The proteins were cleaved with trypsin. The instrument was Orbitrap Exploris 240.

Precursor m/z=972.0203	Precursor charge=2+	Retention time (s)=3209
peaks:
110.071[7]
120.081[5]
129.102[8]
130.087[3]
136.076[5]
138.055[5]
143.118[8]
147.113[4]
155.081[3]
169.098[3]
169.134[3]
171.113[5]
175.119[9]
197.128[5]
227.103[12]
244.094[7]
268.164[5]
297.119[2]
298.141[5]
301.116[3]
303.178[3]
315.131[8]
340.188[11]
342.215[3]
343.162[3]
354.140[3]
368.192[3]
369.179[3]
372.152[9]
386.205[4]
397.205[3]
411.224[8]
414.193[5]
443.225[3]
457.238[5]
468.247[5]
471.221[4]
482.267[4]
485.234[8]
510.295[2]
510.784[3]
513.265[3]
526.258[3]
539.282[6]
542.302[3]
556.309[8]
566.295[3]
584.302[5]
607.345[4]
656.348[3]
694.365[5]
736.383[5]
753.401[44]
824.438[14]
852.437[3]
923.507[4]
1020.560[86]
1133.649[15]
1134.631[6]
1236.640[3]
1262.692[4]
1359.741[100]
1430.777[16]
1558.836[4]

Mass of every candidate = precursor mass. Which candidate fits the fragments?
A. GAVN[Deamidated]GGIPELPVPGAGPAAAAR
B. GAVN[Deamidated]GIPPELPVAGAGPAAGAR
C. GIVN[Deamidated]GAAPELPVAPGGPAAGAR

C (GIVN[Deamidated]GAAPELPVAPGGPAAGAR). The number of matched b and y ions is 2 for A, 6 for B and 17 for C.

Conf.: 98%
Explained peaks: y15 = 1359.741 | y12 = 1020.560 | y9 = 753.401 | y16 = 1430.777 | y13 = 1133.649 | y10 = 824.438 | PE internal = 227.103 | PEL internal = 340.188 | y1 = 175.119 | a2 = 143.118 | APEL internal = 411.224 | N[Deamidated]GAA internal = 315.131 | a7 = 556.309 | N[Deamidated]GA internal = 244.094 | APE internal = 298.141 | PV internal = 197.128 | b2 = 171.113 | PVA internal = 268.164 | b7 = 584.302 | y14 = 1262.692 | y11 = 923.507 | PELPVA internal = 607.345 | y18 = 1558.836 | AAPE internal = 369.179 | PG internal = 155.081 | y6 = 542.302 | AP internal = 169.098 | b6 = 513.265 | VN[Deamidated]GA internal = 343.162 | PV-CO internal = 169.134 | b7-H2O = 566.295 | y3 = 303.178 | PAAGA internal = 368.192 | y12++ = 510.784 | y8 = 656.348